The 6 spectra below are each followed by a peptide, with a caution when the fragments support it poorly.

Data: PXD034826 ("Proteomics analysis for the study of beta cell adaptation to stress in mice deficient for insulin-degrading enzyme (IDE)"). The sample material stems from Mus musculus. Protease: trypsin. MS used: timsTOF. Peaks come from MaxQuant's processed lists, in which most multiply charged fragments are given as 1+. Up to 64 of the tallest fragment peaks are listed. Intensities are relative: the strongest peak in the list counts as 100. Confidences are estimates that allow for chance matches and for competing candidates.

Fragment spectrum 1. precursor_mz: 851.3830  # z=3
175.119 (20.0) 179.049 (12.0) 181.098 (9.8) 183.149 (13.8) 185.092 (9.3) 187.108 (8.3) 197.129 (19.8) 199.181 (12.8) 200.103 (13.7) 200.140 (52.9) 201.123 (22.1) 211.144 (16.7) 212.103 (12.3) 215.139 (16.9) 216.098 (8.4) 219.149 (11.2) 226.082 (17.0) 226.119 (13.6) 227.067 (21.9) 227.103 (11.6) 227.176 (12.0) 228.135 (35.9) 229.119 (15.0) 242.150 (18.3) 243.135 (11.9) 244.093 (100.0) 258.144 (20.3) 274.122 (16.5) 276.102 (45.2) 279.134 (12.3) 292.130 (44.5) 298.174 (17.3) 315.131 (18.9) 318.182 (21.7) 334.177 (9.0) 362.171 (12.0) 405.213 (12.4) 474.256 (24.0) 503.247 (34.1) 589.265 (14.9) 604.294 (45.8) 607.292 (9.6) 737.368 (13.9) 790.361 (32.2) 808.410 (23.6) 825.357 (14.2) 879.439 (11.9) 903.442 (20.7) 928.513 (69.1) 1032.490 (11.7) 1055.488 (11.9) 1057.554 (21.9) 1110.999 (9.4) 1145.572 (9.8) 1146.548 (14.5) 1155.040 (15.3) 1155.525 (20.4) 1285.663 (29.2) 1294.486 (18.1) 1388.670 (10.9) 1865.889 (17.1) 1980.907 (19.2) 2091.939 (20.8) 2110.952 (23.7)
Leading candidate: DQAQEDAQVAAEILEIADTPSGDK plus a calcium ion in place of two protons (+37.947 Da), site not determined (prob. 90%)
Fragment matches: 216.098 (a2) | 226.082 (b2-H2O) | 227.067 (b2-NH3) | 242.150 (internal VAA) | 244.093 (b2) | 315.131 (b3) | 503.247 (y5) | 604.294 (y6) | 790.361 (y8) | 903.442 (y9) | 1032.490 (y10) | 1055.488 (y20++) | 1110.999 (y21-NH3++) | 1145.572 (y11) | 1155.040 (y22++) | 1294.486 (b12) | 1865.889 (y18) | 1980.907 (y19) | 2091.939 (y20-H2O)

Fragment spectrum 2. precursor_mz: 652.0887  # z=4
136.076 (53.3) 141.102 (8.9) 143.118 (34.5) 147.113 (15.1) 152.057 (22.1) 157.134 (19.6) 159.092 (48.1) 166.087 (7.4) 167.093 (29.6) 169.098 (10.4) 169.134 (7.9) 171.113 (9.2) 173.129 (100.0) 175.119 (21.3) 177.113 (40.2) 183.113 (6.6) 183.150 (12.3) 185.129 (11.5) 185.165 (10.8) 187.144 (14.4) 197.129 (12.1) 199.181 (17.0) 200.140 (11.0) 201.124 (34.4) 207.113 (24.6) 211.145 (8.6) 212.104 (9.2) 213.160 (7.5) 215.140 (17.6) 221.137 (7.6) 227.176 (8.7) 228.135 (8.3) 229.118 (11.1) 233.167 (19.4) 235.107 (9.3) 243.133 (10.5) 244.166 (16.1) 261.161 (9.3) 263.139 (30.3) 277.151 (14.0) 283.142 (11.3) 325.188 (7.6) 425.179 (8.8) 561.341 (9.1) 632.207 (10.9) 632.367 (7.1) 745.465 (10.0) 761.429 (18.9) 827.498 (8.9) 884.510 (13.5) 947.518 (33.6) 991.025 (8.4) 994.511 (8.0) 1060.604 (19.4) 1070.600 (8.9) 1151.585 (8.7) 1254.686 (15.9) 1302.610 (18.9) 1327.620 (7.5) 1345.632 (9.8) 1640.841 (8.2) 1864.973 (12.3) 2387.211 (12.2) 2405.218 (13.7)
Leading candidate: TVESAHVQLAWEH(+57.02)ISDLASSVLR (prob. 35%)
Fragment matches: 159.092 (W immonium) | 173.129 (a2) | 175.119 (y1) | 183.113 (b2-H2O) | 201.124 (b2) | 425.179 (internal ESAH) | 561.341 (y5) | 632.367 (y6) | 745.465 (y7) | 947.518 (y9) | 991.025 (y17++) | 1060.604 (y10) | 1254.686 (y11) | 1640.841 (y14) | 1864.973 (y16-NH3) | 2387.211 (y21-H2O) | 2405.218 (y21)

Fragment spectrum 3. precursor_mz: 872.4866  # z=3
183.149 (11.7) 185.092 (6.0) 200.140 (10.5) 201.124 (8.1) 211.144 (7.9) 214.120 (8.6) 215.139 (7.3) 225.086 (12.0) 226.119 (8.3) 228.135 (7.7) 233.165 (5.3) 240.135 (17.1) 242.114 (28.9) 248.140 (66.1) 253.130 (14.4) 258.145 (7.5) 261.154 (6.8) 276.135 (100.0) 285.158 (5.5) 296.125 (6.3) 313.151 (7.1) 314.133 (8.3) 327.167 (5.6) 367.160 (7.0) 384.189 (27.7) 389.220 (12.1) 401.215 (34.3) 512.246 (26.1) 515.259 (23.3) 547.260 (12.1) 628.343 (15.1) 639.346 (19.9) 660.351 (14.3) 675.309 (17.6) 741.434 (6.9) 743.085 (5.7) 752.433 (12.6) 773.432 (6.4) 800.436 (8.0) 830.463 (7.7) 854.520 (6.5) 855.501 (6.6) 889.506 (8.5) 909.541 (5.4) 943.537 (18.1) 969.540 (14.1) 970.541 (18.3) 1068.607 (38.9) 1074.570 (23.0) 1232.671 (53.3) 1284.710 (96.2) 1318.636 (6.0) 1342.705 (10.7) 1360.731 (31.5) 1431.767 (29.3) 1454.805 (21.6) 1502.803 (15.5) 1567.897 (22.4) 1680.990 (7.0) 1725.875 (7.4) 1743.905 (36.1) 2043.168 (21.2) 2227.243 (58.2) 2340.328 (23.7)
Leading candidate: (+57.02)-FALPSPQHILGLPIGQHIYLSTR (prob. 75%)
Fragment matches: 183.149 (internal LP-CO) | 185.092 (internal PS) | 201.124 (internal LS) | 211.144 (internal LP) | 226.119 (internal PQ) | 248.140 (a2) | 276.135 (b2) | 313.151 (internal SPQ) | 389.220 (b3) | 547.260 (internal PSPQH) | 639.346 (y5) | 660.351 (internal PSPQHI) | 743.085 (y20+++) | 752.433 (y6) | 889.506 (y7) | 909.541 (y16++) | 1074.570 (y9) | 1284.710 (y11) | 1454.805 (y13) | 1567.897 (y14) | 1680.990 (y15) | 2043.168 (y18) | 2227.243 (y20) | 2340.328 (b21)

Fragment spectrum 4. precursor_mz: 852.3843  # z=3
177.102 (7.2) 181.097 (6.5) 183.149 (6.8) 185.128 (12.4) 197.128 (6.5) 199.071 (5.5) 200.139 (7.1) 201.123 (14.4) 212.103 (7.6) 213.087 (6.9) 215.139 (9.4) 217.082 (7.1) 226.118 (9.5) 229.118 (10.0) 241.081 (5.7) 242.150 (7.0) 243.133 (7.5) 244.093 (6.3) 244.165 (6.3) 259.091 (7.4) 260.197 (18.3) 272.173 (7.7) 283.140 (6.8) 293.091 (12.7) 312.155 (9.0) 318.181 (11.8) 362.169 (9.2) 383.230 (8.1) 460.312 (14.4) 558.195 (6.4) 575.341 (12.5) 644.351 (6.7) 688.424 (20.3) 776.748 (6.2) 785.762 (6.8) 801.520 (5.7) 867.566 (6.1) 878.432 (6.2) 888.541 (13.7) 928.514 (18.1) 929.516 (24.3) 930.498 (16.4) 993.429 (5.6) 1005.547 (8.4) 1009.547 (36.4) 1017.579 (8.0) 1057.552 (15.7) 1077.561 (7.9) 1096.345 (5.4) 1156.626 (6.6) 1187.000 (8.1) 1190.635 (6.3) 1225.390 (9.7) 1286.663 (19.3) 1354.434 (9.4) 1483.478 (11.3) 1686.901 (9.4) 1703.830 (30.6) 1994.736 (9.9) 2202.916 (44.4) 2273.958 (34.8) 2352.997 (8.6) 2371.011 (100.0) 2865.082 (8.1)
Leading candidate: AIPAGC(+57.02)GDEEEEEEESILDTVLK plus a sodium ion in place of a proton (+21.982 Da), site not determined (prob. 90%)
Fragment matches: 185.128 (b2) | 226.118 (internal PAG) | 260.197 (y2) | 460.312 (y4) | 558.195 (internal PAGC(+57.02)GD) | 575.341 (y5) | 688.424 (y6) | 888.541 (y8) | 993.429 (y17++) | 1017.579 (y9) | 2202.916 (y19) | 2273.958 (y20) | 2352.997 (y21-H2O) | 2371.011 (y21)

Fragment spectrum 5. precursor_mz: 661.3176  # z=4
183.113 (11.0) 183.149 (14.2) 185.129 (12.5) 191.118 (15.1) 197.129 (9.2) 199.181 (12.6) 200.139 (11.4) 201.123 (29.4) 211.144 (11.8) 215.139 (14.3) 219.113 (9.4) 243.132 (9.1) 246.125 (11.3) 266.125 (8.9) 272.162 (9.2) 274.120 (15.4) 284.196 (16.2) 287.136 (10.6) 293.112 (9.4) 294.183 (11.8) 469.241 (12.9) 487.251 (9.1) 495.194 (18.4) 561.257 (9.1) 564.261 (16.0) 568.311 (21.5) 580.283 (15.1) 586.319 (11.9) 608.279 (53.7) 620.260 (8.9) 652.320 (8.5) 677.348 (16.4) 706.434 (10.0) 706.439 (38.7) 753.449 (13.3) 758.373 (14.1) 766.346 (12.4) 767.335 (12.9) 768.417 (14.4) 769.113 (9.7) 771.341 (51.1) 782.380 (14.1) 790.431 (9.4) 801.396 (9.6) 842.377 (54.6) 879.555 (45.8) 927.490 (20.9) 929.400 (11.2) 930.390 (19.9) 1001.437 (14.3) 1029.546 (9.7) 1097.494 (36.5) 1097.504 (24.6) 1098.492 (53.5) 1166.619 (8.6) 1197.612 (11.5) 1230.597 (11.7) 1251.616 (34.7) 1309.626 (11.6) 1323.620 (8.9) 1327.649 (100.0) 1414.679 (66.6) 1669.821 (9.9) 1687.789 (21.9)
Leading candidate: (+57.02)-AHDGGIYAISWSPDSTHLLSASGDK (prob. 55%); AH(+57.02)DGGIYAISWSPDSTHLLSASGDK (prob. 15%)
Fragment matches (best match): 266.125 (b2) | 272.162 (internal AIS) | 274.120 (y6-NH3++) | 495.194 (b5) | 564.261 (y6) | 580.283 (a6) | 608.279 (b6) | 677.348 (y7) | 771.341 (b7) | 790.431 (y8) | 842.377 (b8) | 927.490 (y9) | 1230.597 (y12) | 1309.626 (y13-H2O) | 1327.649 (y13) | 1414.679 (y14) | 1687.789 (y16)

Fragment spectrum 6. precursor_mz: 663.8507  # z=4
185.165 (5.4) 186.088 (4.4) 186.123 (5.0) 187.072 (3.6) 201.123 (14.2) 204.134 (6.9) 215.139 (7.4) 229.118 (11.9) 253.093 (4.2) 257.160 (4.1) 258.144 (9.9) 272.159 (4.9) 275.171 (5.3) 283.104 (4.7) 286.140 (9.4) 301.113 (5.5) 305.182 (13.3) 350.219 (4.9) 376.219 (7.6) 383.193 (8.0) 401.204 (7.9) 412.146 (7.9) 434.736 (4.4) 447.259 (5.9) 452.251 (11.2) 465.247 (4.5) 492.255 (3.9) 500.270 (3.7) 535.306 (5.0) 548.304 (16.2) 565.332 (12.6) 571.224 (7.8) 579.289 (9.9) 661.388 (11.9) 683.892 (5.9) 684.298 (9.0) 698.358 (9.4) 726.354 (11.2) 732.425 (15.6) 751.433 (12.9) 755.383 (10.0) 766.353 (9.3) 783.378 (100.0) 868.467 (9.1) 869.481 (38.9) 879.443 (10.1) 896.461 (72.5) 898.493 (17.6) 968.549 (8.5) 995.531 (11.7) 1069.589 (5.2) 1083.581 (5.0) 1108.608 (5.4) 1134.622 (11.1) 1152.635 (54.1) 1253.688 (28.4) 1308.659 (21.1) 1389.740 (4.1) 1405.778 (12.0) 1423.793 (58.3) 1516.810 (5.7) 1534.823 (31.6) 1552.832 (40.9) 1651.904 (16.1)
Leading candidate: VIHDNFGIVEGLM(+57.02)TTVHAITATQK (prob. 55%); VIHDNFGIVE(+57.02)GLMTTVHAITATQK (prob. 20%)
Fragment matches (best match): 185.165 (a2) | 187.072 (internal EG) | 201.123 (internal TV) | 215.139 (internal IT) | 229.118 (internal VE) | 253.093 (internal HD) | 257.160 (y2-H2O) | 258.144 (y2-NH3) | 275.171 (y2) | 286.140 (internal VEG) | 350.219 (b3) | 376.219 (y3) | 447.259 (y4) | 465.247 (b4) | 535.306 (y10++) | 548.304 (y5) | 579.289 (b5) | 661.388 (y6) | 698.358 (a6) | 726.354 (b6) | 732.425 (y7) | 755.383 (a7) | 766.353 (b7-NH3) | 783.378 (b7) | 868.467 (a8) | 869.481 (y8) | 879.443 (b8-NH3) | 896.461 (b8) | 968.549 (y9) | 995.531 (b9) | 1152.635 (y11-H2O)